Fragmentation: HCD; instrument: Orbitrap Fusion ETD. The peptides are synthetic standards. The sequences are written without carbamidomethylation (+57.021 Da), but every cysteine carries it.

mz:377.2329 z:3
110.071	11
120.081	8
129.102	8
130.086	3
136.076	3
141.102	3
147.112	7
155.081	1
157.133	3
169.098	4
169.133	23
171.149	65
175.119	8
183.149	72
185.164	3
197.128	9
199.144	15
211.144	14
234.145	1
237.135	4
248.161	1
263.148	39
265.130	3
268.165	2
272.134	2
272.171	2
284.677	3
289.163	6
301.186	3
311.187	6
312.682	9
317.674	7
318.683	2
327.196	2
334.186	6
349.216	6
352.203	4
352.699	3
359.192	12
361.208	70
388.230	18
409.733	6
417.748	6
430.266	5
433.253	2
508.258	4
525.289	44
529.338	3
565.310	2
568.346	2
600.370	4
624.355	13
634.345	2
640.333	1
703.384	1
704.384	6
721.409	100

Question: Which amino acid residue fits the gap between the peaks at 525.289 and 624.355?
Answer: The gap amounts to 99.066; the matching residue is valine (V) at residue mass 99.068.

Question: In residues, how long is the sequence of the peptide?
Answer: 10 residues long.

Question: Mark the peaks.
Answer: 175.119 [y1 +R]; 289.163 [y2 +N]; 388.230 [y3 +V]; 525.289 [y4 +H]; 263.148 [y4++]; 624.355 [y5 +V]; 312.682 [y5++]; 721.409 [y6 +P]; 361.208 [y6++]; 417.748 [y7++ +I]; 311.187 [y8+++ +P]; 199.144 [b2 +VV]; 272.134 [y2-NH3]; 508.258 [y4-NH3]; 704.384 [y6-NH3]; 352.699 [y6-NH3++]; 171.149 [a2]; 169.133 [int(VP-CO)]; 183.149 [int(PI-CO)]; 197.128 [int(VP)]; 211.144 [int(PI)]; 237.135 [int(VH)]; 334.186 [int(PVH)]; 433.253 [int(PVHV)]; 110.071 [imm. H]

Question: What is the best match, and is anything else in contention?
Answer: VVPIPVHVNR (prob. 99%)